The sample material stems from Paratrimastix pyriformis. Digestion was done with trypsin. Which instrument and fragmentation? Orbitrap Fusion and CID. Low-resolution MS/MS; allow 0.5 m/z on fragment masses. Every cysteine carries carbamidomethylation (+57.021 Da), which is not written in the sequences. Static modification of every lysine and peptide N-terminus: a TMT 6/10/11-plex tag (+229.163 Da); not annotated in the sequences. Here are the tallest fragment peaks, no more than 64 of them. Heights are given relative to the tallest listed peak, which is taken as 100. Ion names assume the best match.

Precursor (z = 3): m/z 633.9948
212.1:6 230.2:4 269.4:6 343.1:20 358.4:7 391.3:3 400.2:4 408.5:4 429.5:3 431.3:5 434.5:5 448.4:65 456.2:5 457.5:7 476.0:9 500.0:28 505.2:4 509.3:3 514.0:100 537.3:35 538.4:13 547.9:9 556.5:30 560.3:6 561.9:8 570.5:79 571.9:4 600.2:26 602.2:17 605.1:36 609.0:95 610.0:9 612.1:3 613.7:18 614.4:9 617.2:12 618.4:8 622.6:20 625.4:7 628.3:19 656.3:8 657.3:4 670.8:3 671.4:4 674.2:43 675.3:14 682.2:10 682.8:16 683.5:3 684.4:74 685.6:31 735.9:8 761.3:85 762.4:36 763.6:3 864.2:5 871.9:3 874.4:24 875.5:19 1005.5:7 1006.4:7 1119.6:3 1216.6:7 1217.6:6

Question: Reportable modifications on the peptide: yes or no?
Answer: None to report.

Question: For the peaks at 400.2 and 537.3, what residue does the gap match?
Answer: Spacing 137.1 -> histidine (H), residue mass 137.1.

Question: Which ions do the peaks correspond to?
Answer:
343.1,b1 or b4++
391.3,b5++
400.2,b2
431.3,y3
448.4,b6++
509.3,a3
514.0,b7++
537.3,b3
538.4,b3 isotope
570.5,b8++
600.2,y5-NH3
609.0,y11++
613.7,b9++
617.2,y5
628.3,precursor-H2O+++
656.3,a4 or y6-H2O
670.8,b11++
674.2,y6
675.3,y6 isotope
682.8,y12++
684.4,b4
761.3,y7
762.4,y7 isotope
874.4,y8
1005.5,y9
1119.6,y10
1216.6,y11
1217.6,y11 isotope

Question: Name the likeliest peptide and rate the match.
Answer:
1) LGHFPNMLSGGEQQR	confident

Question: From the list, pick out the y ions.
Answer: y3, y5, y6, y7, y8, y9, y10, y11 and y12.

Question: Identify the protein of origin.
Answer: ABC transporter H family member 2 (PAPYR_7262, A0ABQ8UHH4), residues 180 to 194.

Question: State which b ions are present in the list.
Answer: b2, b3, b4, b5, b6, b7, b8, b9 and b11.

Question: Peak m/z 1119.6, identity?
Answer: Peak m/z 1119.6 -> y10: the last 10 residues (NMLSGGEQQR), charge 1+.